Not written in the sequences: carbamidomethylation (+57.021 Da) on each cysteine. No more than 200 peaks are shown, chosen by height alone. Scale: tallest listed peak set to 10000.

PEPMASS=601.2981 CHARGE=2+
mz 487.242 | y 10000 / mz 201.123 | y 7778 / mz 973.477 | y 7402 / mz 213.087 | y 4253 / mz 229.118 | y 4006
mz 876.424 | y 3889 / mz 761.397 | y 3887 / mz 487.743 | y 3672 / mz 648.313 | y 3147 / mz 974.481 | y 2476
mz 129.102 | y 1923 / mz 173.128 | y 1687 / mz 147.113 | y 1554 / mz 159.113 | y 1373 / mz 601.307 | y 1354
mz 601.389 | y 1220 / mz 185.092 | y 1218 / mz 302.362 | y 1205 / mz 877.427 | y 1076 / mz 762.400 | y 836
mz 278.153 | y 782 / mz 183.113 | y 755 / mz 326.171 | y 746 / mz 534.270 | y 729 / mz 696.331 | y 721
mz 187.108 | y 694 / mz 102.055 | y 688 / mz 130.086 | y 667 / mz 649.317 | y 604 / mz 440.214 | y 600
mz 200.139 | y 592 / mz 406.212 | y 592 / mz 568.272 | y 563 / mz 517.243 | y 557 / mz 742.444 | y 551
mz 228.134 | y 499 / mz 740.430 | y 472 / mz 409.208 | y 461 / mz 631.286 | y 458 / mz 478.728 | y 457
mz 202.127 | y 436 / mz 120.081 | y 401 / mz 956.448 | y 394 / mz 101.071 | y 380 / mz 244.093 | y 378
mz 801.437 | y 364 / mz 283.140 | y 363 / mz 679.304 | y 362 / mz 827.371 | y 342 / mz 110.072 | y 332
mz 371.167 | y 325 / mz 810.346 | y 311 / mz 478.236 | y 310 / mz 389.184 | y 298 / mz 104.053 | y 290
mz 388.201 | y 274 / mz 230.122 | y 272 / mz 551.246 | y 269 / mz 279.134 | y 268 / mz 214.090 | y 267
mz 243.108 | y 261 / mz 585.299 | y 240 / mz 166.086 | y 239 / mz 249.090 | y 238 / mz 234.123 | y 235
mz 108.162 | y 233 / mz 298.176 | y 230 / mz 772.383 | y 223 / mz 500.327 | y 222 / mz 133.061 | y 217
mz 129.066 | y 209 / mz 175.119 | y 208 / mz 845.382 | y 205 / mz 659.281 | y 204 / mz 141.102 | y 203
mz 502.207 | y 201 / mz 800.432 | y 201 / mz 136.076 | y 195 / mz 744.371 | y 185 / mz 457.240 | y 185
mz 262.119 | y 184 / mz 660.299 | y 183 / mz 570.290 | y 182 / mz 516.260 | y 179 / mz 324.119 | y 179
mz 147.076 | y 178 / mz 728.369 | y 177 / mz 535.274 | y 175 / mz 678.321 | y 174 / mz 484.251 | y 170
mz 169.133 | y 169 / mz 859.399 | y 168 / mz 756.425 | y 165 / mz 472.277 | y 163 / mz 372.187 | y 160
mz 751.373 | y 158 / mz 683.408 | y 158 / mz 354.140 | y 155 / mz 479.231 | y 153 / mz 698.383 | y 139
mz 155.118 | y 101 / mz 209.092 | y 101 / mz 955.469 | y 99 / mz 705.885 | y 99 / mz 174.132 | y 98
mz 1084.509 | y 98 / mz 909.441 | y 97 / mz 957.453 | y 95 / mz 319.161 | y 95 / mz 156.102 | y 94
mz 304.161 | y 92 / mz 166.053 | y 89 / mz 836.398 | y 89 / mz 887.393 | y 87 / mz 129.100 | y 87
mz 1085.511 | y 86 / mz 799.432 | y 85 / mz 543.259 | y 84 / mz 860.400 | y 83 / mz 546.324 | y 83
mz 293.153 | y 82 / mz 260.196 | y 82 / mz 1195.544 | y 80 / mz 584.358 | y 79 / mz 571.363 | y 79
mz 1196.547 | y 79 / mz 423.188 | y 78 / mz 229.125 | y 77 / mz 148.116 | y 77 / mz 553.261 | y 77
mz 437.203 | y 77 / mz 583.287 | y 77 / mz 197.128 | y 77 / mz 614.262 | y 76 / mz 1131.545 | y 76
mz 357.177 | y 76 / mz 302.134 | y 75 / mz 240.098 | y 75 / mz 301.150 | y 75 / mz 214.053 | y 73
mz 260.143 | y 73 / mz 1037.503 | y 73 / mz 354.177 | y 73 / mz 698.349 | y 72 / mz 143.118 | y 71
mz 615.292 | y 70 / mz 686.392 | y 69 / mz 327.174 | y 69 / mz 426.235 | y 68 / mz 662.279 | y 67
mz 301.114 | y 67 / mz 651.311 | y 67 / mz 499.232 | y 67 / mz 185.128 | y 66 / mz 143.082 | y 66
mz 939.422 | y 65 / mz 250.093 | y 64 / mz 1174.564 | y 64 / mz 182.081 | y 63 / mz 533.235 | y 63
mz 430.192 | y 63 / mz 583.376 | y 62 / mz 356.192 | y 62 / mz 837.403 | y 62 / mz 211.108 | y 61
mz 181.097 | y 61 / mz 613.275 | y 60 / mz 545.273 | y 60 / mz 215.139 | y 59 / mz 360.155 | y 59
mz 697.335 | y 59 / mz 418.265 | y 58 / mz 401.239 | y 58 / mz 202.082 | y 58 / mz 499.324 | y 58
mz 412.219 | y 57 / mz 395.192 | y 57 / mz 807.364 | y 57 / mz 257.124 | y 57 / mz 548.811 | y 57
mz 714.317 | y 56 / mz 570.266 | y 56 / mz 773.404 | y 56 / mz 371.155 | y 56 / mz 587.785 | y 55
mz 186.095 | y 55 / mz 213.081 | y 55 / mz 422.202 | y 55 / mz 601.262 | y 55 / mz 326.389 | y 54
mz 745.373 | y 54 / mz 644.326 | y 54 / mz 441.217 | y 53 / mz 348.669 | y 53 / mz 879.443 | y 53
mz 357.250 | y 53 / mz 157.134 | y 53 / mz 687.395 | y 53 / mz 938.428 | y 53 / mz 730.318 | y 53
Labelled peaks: 147.113 is y1, 278.153 is y2, 406.212 is y3, 534.270 is y4, 648.313 is y5, 761.397 is y6, 876.424 is y7, 973.477 is y8, 487.242 is y8 2+, 229.118 is b2, 326.171 is b3, 129.102 is y1-H2O, 130.086 is y1-NH3, 260.143 is y2-H2O, 388.201 is y3-H2O, 389.184 is y3-NH3, 516.260 is y4-H2O, 517.243 is y4-NH3, 631.286 is y5-NH3, 744.371 is y6-NH3, 859.399 is y7-NH3, 955.469 is y8-H2O, 956.448 is y8-NH3, 478.236 is y8-H2O 2+, 478.728 is y8-NH3 2+, 1084.509 is y9-H2O, 211.108 is b2-H2O, 423.188 is b4-H2O, 201.123 is a2, 298.176 is a3, 185.092 is internal-PD-CO, 200.139 is internal-IN-CO, 213.087 is internal-PD, 228.134 is internal-IN, 243.108 is internal-NQ, 257.124 is internal-QQ, 356.192 is internal-INQ, 371.167 is internal-NQQ, 440.214 is internal-PDIN, 484.251 is internal-INQQ, 502.207 is internal-NQQM, 568.272 is internal-PDINQ, 696.331 is internal-PDINQQ, 101.071 is imm(Q), 102.055 is imm(E), 104.053 is imm(M), 148.116 is y1 isotope, 186.095 is internal-PD-CO isotope, 202.127 is a2 isotope, 214.090 is internal-PD isotope, 230.122 is b2 isotope, 327.174 is b3 isotope, 441.217 is internal-PDIN isotope, 479.231 is y8-NH3 2+ isotope, 487.743 is y8 2+ isotope, 535.274 is y4 isotope, 649.317 is y5 isotope, 697.335 is internal-PDINQQ isotope, 745.373 is y6-NH3 isotope, 762.400 is y6 isotope, 860.400 is y7-NH3 isotope, 877.427 is y7 isotope, 957.453 is y8-NH3 isotope, 974.481 is y8 isotope, 1085.511 is y9-H2O isotope
Peptide call: VEPDINQQMK
Match probability: 99%
Modifications: none
Formula: C50H84N14O18S
Calculated monoisotopic mass: 1200.5809 Da
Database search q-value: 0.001
Observed mass: 1200.582 Da

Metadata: The sample comes from Legionella pneumophila. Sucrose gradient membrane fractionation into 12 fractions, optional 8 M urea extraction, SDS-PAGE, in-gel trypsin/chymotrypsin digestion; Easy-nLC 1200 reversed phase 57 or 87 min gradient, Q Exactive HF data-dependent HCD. The proteins were cleaved with trypsin. The technique used to fragment the peptides was HCD.